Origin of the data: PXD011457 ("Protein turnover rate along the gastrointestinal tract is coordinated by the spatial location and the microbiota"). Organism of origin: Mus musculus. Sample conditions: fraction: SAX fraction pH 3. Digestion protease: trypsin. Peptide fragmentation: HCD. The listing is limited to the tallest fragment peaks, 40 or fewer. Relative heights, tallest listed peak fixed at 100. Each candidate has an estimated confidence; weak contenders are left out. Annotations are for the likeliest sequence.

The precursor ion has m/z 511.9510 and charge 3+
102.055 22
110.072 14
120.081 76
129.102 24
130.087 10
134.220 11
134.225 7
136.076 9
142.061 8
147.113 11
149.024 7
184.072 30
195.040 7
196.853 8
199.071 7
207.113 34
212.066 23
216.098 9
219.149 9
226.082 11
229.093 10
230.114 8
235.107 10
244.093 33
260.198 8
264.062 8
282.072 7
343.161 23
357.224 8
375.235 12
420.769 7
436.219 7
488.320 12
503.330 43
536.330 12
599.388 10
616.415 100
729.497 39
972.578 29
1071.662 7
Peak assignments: 147.11 [y1], 260.20 [y2], 503.33 [y4], 616.42 [y5], 729.50 [y6], 972.58 [y8], 536.33 [y9++], 229.09 [b2], 129.10 [y1-H2O], 130.09 [y1-NH3], 599.39 [y5-NH3], 420.77 [y7-H2O++], 212.07 [b2-NH3], 207.11 [internal SF-CO], 216.10 [internal NE-CO], 226.08 [internal NE-H2O], 235.11 [internal SF], 244.09 [internal NE], 343.16 [internal VNE], 357.22 [internal ISR], 102.06 [imm E], 120.08 [imm F]
Suggested sequence: NNSFVNEIISRIK
Confidence in the match: very strong, 99%
Formula: C67H112N20O21; Calculated monoisotopic mass: 1532.8311 Da; Explained intensity: 76%; Bond coverage: 8 of 12; Observed mass: 1532.831 Da; Residues the ladder does not order: S3-F4, N6-E7, S10-R11